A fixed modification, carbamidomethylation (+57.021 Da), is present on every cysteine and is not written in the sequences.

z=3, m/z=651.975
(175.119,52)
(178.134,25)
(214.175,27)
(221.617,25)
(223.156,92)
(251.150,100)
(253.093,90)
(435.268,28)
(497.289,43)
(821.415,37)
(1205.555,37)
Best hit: HLVFHDPGDDQEEFLR
Probability: 0.90
Cleavages seen: 6 of 15
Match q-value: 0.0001
Precursor neutral mass: 1952.903 Da
Order not shown by the fragments: H1-L2, V3-F4, H5-D6, P7-D10, Q11-E13, F14-L15
Identified fragments: y1 (175.119), y3 (435.268), y6 (821.415), y10 (1205.555), b2 (251.150), b4 (497.289), a2 (223.156), int. HD (253.093)

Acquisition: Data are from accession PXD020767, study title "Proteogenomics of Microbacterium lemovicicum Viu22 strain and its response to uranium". Species: Microbacterium sp. LEw-1055. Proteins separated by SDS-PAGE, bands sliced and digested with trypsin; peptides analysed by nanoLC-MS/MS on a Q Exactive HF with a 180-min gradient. Experimental condition: strain: Viu22. For digestion, trypsin was used. Note that the instrument was Q Exactive HF.